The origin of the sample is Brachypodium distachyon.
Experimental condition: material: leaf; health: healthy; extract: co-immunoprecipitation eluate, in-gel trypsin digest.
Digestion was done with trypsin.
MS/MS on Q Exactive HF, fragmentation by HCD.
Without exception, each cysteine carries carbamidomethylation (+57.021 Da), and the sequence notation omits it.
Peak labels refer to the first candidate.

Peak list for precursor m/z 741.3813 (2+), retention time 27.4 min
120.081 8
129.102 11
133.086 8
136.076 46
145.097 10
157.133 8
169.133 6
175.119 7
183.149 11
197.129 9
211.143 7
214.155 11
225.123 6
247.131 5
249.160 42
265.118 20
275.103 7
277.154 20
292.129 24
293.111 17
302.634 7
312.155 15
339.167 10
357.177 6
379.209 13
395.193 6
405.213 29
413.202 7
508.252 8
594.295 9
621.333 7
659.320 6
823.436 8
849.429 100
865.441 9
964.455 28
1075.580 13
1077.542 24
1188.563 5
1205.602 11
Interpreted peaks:
y7: 849.429
imm(Y): 136.076
a2: 249.160
b3: 405.213
y8: 964.455
internal YQ: 292.129
y9: 1077.542
b2: 277.154
y3: 379.209
y10: 1205.602
y10-18^2+: 594.295
imm(F): 120.081
y4: 508.252
y1: 175.119
y5: 621.333
internal QID: 357.177
y10-17: 1188.563
ID: IYQIDPMLEGFR
Estimated confidence: firm
Theoretical neutral mass: 1480.7384 Da | Error: +6.5 ppm | Intensity explained: 64% | Bonds covered: 8 of 11 | Source protein: 1,4-alpha-glucan branching enzyme (LOC100831694, A0A0Q3I8Q1) | Location: 153-164 | Order not shown by the fragments: I1-Y2, P6-M7, G10-F11